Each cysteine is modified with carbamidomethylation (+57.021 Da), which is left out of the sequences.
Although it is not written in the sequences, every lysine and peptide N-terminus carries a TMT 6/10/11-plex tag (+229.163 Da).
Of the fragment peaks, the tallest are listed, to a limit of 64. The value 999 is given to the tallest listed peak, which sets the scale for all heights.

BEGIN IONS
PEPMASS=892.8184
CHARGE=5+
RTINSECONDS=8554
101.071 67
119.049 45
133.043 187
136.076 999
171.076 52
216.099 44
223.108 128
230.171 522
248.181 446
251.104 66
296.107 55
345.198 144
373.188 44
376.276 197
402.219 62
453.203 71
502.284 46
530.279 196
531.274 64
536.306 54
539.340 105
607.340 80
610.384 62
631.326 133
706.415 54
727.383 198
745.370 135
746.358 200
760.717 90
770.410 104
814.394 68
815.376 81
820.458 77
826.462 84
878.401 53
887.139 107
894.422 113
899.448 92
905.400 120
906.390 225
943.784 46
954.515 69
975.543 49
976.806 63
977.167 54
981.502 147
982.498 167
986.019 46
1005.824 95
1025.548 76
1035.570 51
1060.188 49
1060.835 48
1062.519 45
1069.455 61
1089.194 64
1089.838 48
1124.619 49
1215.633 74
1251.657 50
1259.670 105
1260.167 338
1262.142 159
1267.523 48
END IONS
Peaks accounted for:
Imm-Q	101.071
Imm-C(cam)	133.043
Imm-Y	136.076
intact tag	230.171
b1	345.198
y1	376.276
b2	402.219
a3	502.284
b3	530.279
y2	539.340
y3	610.384
b4	631.326
b5	745.370
y4	770.410
b6	905.400
y6	981.502
y6 isotope	982.498
Call: N[Deamidated]GQTNCYQSYSTMSITDCRETGSSKYPNCAYK
Confidence: 90%
Formula: C178[13C]12H294N47[15N]3O65S4
Calculated mass: 4459.0434 Da
Precursor mass error: +2.7 ppm
Matched intensity: 44%
Bond coverage: 11 of 31
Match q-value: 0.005
Precursor neutral mass: 4459.056 Da

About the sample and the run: The sample was prepared from Mus musculus. Experimental condition: strain: C3H/10T1/2; material: cell lysate; extract: 4xS1m aptamer RNA pulldown, RNase A eluate. Cleaved with trypsin. The measurements used LTQ Orbitrap Elite as the mass spectrometer and HCD for fragmentation.